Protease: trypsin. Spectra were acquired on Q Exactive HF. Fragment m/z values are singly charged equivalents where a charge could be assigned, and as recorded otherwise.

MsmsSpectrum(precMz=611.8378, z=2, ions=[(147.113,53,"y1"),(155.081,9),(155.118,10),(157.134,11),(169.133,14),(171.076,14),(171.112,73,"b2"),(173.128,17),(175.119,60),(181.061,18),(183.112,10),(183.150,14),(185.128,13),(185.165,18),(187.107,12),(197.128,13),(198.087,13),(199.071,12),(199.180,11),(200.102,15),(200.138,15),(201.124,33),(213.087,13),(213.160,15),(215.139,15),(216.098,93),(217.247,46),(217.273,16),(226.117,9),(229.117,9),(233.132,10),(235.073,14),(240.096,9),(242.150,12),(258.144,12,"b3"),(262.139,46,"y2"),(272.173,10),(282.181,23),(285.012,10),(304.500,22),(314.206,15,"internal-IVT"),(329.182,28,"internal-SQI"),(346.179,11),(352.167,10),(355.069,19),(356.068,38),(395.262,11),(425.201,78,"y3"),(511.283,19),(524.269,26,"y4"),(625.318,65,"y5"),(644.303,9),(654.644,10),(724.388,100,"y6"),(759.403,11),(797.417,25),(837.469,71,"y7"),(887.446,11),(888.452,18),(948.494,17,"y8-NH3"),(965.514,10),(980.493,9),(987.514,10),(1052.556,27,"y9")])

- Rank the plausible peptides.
  AVSQIVTVYDK
Match probability: 99%

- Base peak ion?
  It is y6 at m/z 724.388: the last 6 residues (VTVYDK), charge 1+.